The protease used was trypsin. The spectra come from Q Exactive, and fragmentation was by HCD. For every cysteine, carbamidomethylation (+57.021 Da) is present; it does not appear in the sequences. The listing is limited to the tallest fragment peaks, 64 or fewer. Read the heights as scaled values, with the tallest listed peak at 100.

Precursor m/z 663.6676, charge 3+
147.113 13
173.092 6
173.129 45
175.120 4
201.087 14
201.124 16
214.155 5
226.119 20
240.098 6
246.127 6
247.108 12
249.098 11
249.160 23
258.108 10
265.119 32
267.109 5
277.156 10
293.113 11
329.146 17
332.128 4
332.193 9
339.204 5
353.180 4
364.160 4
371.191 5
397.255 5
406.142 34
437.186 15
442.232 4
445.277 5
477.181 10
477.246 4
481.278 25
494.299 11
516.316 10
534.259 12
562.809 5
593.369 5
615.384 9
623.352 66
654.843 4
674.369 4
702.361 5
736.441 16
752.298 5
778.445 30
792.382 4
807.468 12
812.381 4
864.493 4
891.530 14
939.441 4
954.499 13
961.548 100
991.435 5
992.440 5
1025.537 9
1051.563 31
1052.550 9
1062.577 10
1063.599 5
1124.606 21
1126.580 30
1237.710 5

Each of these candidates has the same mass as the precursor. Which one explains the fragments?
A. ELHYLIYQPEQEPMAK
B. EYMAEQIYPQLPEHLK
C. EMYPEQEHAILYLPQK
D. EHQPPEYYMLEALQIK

The answer is B, EYMAEQIYPQLPEHLK. Matched b and y fragment ions: 1 for A, 12 for B, 1 for C and 2 for D.

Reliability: 99%
Fragment matches:
mz,ion
961.548,y8
623.352,y5
406.142,b3-H2O
265.119,a2
481.278,y8++
249.160,int IY-CO
1124.606,y9
226.119,int PQ
329.146,int AEQ
736.441,y6
201.087,int AE
147.113,y1
534.259,int EQIY
249.098,int EH-H2O
293.113,b2
277.156,int IY
258.108,int EQ
477.181,b4-H2O
240.098,int EQ-H2O
173.092,int AE-CO
267.109,int EH
752.298,b6
397.255,y3
339.204,int PQL
562.809,y9++
1237.710,y10
371.191,int EQI
702.361,int PQLPEH
442.232,int AEQI
477.246,int LPEH
864.493,y7
332.128,int MAE
674.369,y11-H2O++
364.160,int PEH
353.180,int EQI-H2O
Probable second peptide in the scan: TVTAM[+15.9949]DVVYALK, 2+, precursor 663.85. Ions: b2 201.124, y4 494.299, y5 593.369, y7 807.468, y8 954.499, y9 1025.537, y10 1126.580